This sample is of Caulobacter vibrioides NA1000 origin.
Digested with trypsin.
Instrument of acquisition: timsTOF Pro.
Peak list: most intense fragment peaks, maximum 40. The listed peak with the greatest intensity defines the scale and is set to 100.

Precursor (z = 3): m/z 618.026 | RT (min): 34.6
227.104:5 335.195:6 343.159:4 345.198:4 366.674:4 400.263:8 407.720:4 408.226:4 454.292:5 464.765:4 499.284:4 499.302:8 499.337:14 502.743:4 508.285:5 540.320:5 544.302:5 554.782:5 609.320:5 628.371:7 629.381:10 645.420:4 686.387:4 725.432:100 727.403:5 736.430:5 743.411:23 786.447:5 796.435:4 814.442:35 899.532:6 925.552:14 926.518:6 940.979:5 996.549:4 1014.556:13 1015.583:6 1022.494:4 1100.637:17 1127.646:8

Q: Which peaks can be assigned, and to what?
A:
y(6): 725.432
b(8): 814.442
b(7): 743.411
y(4): 499.337
y(8): 925.552
b(10): 1014.556
y(3): 400.263
b(11): 1127.646
y(5): 628.371
a(8): 786.447
internal PE: 227.104
b(8)-H2O: 796.435
b(10)-H2O: 996.549
b(8)²⁺+i: 408.226
b(8)²⁺: 407.720
b(6): 686.387

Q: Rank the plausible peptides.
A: RIIDSTGALSLPEVPKR (confidence 99%)